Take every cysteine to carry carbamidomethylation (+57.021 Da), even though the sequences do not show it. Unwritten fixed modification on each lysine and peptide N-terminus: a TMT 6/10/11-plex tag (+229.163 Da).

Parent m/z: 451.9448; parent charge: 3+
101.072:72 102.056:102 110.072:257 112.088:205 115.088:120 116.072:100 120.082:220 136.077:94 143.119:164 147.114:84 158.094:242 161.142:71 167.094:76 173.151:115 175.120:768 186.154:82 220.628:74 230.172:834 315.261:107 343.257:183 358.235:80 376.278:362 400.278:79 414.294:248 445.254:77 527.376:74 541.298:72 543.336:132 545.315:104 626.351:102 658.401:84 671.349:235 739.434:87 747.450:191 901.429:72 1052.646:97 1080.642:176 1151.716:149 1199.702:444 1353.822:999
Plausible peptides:
1. LALRPENGVR (0.99)
PTMs: only the fixed ones | Chemical formula: C56[13C]4H105N18[15N]O16 | Monoisotopic mass: 1352.8091 Da | Backbone bonds with an ion: 7 of 9 | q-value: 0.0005 | From protein: Response regulator transcription factor (H16_B2197, Q0JZ45) | Order not fixed by the main ion series: P5-E6, N7-G8
Marked peaks:
101.072 72 none
102.056 102 imm. E
110.072 257 none
112.088 205 imm. R-NH3
115.088 120 none
116.072 100 none
120.082 220 none
136.077 94 none
143.119 164 none
147.114 84 none
158.094 242 y_1-NH3
161.142 71 none
167.094 76 none
173.151 115 none
175.120 768 y_1
186.154 82 none
220.628 74 none
230.172 834 intact tag
315.261 107 a_1
343.257 183 b_1
358.235 80 none
376.278 362 none
400.278 79 none
414.294 248 b_2
445.254 77 y_4
527.376 74 b_3
541.298 72 none
543.336 132 none
545.315 104 none
626.351 102 none
658.401 84 none
671.349 235 y_6
739.434 87 none
747.450 191 none
901.429 72 none
1052.646 97 a_8
1080.642 176 b_8
1151.716 149 none
1199.702 444 none
1353.822 999 precursor

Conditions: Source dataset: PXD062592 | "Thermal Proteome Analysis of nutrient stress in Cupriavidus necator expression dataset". The sample under study is from Cupriavidus necator H16. Conditions of this sample: strain: H16; material: cells. Proteins were digested with trypsin. The measurements were made on Q Exactive. Fragment peaks have been charge-reduced to 1+ wherever their charge could be determined.